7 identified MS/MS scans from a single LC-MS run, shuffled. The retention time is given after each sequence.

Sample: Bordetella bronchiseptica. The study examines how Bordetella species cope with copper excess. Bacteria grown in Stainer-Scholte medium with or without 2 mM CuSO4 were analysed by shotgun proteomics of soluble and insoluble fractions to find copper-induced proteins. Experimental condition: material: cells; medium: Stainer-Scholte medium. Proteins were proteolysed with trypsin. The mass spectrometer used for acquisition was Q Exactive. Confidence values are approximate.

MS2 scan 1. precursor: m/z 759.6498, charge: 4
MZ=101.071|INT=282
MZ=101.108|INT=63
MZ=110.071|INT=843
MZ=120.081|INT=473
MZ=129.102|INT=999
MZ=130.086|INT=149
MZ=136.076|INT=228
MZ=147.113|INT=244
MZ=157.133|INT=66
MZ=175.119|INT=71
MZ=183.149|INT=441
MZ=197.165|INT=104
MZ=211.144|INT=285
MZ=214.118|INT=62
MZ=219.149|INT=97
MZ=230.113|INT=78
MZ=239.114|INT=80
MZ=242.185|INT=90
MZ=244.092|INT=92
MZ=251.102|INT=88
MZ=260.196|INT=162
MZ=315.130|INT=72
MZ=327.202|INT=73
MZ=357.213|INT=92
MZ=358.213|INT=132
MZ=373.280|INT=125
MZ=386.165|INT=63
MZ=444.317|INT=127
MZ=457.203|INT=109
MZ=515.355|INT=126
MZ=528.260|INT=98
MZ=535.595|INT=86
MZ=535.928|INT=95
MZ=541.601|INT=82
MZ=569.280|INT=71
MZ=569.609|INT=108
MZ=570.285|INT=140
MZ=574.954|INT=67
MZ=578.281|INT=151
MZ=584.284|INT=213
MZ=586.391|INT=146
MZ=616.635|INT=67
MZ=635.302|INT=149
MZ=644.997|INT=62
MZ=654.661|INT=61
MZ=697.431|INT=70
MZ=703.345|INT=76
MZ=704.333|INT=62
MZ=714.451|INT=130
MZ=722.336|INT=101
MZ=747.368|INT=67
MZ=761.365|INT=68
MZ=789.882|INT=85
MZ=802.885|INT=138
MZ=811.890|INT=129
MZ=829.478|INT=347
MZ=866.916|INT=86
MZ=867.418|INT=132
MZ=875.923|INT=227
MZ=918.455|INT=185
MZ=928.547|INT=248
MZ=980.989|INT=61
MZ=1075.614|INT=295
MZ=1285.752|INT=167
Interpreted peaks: y1 +K = 147.113; y2 +I = 260.196; y3 +L = 373.280; y4 +A = 444.317; y5 +A = 515.355; y6 +A = 586.391; y7 +Q = 714.451; y8 +D = 829.478; y9 +V = 928.547; y10 +F = 1075.614; y12 +PL = 1285.752; b2 +KL = 242.185; b3 +D = 357.213; b5 +YD = 635.302; b6 +S = 722.336; b8 +PV = 918.455; b9(2+) +H = 528.260; b13(2+) = 761.365; b14(2+) +T = 811.890; b14(3+) = 541.601; b15(2+) +Q = 875.923; b15(3+) = 584.284; b16(3+) +P = 616.635; b17(2+) +L = 980.989; b18(3+) +F = 703.345; y1-H2O = 129.102; y1-NH3 = 130.086; b10-NH3(2+) = 569.280; b14-H2O(2+) = 802.885; b15-H2O(2+) = 866.916; b15-NH3(2+) = 867.418; a1 = 101.108; int PL-CO = 183.149; int PL = 211.144; int AAA = 214.118; int TQ = 230.113; int TH = 239.114; int DQ = 244.092; int DQA = 315.130; int AAAL = 327.202; int PLF = 358.213; int DQAA = 386.165; imm Q = 101.071; imm H = 110.071; imm F = 120.081; imm Y = 136.076
Ranking:
1) KLDYDSPVHVETHTQPLFVDQAAALIK [high, 99%]
RT: 185.3 min

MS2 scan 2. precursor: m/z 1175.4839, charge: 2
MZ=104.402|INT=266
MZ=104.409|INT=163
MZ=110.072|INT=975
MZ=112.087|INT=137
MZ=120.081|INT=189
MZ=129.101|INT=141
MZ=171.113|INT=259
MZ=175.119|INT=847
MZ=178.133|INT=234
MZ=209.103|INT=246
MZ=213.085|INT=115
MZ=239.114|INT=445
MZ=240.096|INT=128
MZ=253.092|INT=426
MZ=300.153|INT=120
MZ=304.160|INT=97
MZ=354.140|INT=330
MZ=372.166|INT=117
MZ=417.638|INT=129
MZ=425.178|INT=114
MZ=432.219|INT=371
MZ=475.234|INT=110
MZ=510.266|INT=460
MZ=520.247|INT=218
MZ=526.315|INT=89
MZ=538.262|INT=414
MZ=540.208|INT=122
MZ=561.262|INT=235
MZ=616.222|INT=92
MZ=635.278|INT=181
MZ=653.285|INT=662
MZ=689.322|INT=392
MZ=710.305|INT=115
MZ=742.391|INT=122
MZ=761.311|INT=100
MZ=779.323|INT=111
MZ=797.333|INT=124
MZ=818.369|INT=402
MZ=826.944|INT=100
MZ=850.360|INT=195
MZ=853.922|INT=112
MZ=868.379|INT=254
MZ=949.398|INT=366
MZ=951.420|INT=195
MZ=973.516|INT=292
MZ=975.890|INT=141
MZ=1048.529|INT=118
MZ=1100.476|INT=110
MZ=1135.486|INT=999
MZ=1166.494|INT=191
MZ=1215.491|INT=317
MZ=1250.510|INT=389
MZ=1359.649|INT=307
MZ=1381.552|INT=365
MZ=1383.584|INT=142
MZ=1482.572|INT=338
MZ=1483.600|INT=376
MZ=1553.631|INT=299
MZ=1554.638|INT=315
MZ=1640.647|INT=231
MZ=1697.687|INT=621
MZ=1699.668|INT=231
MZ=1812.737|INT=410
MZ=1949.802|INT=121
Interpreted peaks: y1 +R = 175.119; y2 +E = 304.160; y3 +Q = 432.219; y4 +E = 561.262; y5 +Q = 689.322; y6 +E = 818.369; y7 +M = 949.398; y8 +W = 1135.486; y9 +D = 1250.510; y10 +M = 1381.552; y12 +AT = 1553.631; y13 +S = 1640.647; y14 +G = 1697.687; y15 +D = 1812.737; y16 +H = 1949.802; b2 +LG = 171.113; b3 +E = 300.153; b5 +TH = 538.262; b6 +D = 653.285; b7 +G = 710.305; b8 +S = 797.333; b9 +A = 868.379; b11 +TM = 1100.476; b12 +D = 1215.491; b5-H2O = 520.247; b6-H2O = 635.278; b8-H2O = 779.323; b9-H2O = 850.360; b10-H2O = 951.420; a5 = 510.266; p-H2O(2+) = 1166.494; int TH = 239.114; int HD = 253.092; int THD = 354.140; int GETH = 425.178; imm H = 110.072; imm R-NH3 = 112.087; y12 iso1 = 1554.638
Ranking:
1) LGETHDGSATMDWMEQEQER [high, 99%]
RT: 135.9 min

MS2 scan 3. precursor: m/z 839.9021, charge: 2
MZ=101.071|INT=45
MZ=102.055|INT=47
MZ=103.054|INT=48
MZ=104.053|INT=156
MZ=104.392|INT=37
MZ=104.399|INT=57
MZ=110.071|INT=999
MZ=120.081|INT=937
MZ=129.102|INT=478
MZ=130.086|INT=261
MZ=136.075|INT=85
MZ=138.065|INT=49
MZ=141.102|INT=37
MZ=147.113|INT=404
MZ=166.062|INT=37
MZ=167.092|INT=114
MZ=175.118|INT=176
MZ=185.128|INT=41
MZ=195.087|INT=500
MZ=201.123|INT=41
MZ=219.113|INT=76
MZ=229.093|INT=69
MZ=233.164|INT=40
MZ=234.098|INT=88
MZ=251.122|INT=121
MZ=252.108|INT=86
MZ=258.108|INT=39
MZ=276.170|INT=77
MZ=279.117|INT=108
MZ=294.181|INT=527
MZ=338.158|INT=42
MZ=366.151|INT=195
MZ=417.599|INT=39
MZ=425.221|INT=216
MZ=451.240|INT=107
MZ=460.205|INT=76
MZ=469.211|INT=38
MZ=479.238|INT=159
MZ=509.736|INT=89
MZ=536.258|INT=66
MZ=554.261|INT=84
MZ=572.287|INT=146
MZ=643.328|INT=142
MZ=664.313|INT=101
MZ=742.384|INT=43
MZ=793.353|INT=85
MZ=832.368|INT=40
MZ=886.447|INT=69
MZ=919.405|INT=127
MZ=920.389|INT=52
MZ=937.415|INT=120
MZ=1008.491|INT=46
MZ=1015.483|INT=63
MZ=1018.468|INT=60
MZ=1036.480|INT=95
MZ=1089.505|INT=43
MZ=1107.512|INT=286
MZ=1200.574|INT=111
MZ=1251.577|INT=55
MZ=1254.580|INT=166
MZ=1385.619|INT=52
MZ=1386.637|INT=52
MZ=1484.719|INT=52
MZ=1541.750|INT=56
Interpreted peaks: y1 +K = 147.113; y2 +F = 294.181; y3 +M = 425.221; y4 +F = 572.287; y5 +A = 643.328; y6 +V = 742.384; y8 +GS = 886.447; y9 +E = 1015.483; y11 +GQ = 1200.574; y14 +GNL = 1484.719; y15 +G = 1541.750; b2 +HG = 195.087; b3 +G = 252.108; b4 +N = 366.151; b5 +L = 479.238; b6 +G = 536.258; b7 +Q = 664.313; b8 +E = 793.353; b10 +GS = 937.415; b10(2+) = 469.211; b11 +V = 1036.480; b12 +A = 1107.512; b12(2+) = 554.261; b13 +F = 1254.580; b14 +M = 1385.619; y1-H2O = 129.102; y1-NH3 = 130.086; y2-H2O = 276.170; b3-H2O = 234.098; b9-H2O = 832.368; b10-H2O = 919.405; b10-NH3 = 920.389; b10-H2O(2+) = 460.205; b11-H2O = 1018.468; b11-H2O(2+) = 509.736; b12-H2O = 1089.505; a2 = 167.092; a4 = 338.158; a5 = 451.240; int AF = 219.113; int GGN = 229.093; int FM-CO = 251.122; int QE = 258.108; int FM = 279.117; imm Q = 101.071; imm E = 102.055; imm M = 104.053; imm H = 110.071; imm F = 120.081
Ranking:
1) HGGNLGQEGSVAFMFK [high, 99%]
RT: 142.0 min

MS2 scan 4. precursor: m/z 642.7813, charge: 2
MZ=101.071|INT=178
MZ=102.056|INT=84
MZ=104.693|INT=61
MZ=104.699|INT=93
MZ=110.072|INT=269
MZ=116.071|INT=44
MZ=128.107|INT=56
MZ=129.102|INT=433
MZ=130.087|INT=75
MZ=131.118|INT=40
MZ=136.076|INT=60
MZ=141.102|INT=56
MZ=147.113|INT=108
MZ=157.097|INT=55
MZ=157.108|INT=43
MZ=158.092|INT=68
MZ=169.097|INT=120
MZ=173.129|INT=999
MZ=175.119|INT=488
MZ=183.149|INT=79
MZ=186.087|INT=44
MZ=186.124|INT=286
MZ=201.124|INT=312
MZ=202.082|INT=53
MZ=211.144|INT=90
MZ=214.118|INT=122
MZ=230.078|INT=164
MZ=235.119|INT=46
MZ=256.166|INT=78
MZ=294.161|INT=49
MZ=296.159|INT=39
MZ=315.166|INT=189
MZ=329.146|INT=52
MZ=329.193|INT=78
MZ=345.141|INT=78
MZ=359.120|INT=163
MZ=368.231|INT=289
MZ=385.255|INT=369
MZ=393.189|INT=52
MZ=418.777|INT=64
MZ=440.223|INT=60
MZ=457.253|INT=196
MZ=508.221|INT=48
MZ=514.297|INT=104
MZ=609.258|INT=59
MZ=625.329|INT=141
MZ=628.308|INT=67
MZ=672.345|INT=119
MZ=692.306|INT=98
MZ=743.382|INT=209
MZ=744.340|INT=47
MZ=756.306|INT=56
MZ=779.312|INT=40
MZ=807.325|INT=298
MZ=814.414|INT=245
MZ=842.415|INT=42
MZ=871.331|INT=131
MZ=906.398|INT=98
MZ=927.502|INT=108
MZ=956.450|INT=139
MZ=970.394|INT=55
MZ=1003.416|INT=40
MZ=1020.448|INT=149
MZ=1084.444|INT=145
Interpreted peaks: y1 +R = 175.119; y3 +AM[Oxidation] = 393.189; y4 +D = 508.221; y5 +T = 609.258; y6 +M[Oxidation] = 756.306; y7 +D = 871.331; y8 +V = 970.394; y9 +N = 1084.444; b2 +TV = 201.124; b3 +N = 315.166; y1-H2O = 157.108; y1-NH3 = 158.092; y3-CH4SO = 329.193; y6-CH4SO = 692.306; y8-CH4SO = 906.398; y9-CH4SO = 1020.448; a2 = 173.129; int NVD = 329.146
Ranking:
1) TVNVDM[Oxidation]TDAM[Oxidation]R [high, 99%]
Probably mixed in: NDELAASQPGQR, charge 2, m/z 643.31; its peaks: b2 = 230.078; b3 = 359.120; y4 = 457.253; y6 = 672.345; y7 = 743.382; y8 = 814.414; y9 = 927.502
RT: 51.8 min

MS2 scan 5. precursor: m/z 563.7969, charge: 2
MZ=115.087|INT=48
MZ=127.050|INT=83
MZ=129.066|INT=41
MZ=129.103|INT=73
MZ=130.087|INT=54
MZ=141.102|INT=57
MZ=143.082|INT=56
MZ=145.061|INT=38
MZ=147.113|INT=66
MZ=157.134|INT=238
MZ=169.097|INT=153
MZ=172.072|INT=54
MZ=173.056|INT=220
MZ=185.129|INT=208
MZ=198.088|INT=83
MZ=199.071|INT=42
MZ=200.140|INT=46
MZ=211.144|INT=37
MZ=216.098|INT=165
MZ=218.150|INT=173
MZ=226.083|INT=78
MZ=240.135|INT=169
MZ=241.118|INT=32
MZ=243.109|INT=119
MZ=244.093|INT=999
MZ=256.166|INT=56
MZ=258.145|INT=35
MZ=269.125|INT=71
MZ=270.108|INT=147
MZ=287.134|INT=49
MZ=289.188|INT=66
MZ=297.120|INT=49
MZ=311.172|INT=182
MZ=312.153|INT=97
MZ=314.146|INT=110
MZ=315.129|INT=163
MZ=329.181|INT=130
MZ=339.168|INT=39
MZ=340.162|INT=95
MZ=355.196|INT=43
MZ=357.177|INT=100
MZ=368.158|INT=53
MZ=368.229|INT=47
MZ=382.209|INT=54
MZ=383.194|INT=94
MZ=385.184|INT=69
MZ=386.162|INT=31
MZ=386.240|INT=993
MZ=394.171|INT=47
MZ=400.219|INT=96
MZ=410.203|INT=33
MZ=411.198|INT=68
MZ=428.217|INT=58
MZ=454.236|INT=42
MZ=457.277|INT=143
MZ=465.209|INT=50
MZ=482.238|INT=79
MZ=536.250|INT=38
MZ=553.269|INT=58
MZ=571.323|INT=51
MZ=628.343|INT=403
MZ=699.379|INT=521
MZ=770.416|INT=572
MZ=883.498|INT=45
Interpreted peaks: y1 +K = 147.113; y2 +A = 218.150; y3 +A = 289.188; y4 +P = 386.240; y5 +A = 457.277; y6 +N = 571.323; y7 +G = 628.343; y8 +A = 699.379; y9 +A = 770.416; y10 +L = 883.498; b2 +GD = 173.056; b3 +A = 244.093; b4 +L = 357.177; b5 +A = 428.217; y1-H2O = 129.103; y1-NH3 = 130.087; y2-H2O = 200.140; y4-H2O = 368.229; b3-H2O = 226.083; b4-H2O = 339.168; b5-H2O = 410.203; a2 = 145.061; a3 = 216.098; a4 = 329.181; a5 = 400.219; int AA-CO = 115.087; int AG = 129.066; int AP-CO = 141.102; int AA = 143.082; int AL-CO = 157.134; int AP = 169.097; int GN = 172.072; int AL = 185.129; int APA = 240.135; int AGN = 243.109; int ALA = 256.166; int APAA = 311.172; int AAGN = 314.146; int GNAP = 340.162
Ranking:
1) GDALAAGNAPAAK [high, 99%]
RT: 54.8 min

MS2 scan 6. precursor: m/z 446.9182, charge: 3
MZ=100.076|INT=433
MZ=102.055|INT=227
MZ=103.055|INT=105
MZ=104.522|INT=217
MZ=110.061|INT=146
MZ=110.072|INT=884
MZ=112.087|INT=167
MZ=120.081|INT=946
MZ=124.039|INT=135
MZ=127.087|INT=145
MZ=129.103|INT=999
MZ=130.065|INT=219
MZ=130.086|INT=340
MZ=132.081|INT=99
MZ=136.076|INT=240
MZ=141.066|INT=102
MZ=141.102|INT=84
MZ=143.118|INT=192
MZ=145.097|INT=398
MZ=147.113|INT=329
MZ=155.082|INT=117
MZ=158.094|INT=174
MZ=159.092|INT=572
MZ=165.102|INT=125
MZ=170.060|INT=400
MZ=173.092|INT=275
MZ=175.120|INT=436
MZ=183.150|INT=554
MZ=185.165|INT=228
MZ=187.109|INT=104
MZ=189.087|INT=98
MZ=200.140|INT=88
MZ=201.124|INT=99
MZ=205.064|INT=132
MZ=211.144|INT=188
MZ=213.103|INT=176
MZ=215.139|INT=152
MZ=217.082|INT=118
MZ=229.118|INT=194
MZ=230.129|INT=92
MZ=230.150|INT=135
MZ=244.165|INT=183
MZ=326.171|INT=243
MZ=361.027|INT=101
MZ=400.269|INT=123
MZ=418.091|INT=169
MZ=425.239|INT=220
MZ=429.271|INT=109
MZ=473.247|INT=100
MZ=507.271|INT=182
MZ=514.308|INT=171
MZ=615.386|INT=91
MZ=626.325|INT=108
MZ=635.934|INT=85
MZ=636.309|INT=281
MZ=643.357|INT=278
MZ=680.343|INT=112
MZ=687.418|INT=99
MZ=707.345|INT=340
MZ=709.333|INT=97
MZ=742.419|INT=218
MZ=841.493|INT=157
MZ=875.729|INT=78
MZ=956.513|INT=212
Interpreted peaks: y1 +K = 147.113; y3 +PR = 400.269; y4 +N = 514.308; y5 +E = 643.357; y6 +V = 742.419; y7 +V = 841.493; y8 +D = 956.513; b2 +AT = 173.092; y1-H2O = 129.103; y1-NH3 = 130.086; y5-NH3 = 626.325; b2-H2O = 155.082; a2 = 145.097; imm E = 102.055; imm R-NH3 = 112.087
Ranking:
1) ATPIDVVENPRK [high, 99%]
RT: 86.5 min

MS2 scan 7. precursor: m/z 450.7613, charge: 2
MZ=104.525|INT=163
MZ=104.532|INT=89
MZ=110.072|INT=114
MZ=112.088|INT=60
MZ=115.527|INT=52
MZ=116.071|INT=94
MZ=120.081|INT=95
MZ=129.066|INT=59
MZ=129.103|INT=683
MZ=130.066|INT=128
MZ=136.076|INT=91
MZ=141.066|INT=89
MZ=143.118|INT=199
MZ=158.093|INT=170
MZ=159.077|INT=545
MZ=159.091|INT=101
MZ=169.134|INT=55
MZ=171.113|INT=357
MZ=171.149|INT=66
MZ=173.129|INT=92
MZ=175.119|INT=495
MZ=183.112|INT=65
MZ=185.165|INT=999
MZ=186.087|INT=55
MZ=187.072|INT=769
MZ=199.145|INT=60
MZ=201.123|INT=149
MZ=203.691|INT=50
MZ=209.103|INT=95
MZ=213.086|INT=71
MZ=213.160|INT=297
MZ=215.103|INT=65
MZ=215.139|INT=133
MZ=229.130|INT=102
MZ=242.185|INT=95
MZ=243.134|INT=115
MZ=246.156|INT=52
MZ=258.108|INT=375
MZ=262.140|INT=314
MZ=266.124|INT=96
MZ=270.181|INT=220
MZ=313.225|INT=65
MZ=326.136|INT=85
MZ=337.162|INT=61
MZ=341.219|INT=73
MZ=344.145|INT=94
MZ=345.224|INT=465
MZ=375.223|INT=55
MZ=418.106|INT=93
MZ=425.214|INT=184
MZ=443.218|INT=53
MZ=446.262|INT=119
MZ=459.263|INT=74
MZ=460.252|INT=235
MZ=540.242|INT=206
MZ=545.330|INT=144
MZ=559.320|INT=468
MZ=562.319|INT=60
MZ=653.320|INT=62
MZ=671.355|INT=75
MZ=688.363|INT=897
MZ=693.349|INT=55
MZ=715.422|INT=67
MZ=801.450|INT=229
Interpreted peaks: y1 +R = 175.119; y2 +A = 246.156; y3 +V = 345.224; y4 +D = 460.252; y5 +V = 559.320; y6 +E = 688.363; y7 +L = 801.450; b2 +VL = 213.160; y1-NH3 = 158.093; y2-NH3 = 229.130; a2 = 185.165; int EVD-H2O = 326.136; int EVD = 344.145; int EVDV = 443.218; imm R-NH3 = 112.088
Ranking:
1) VLEVDVAR [high, 99%]
RT: 94.0 min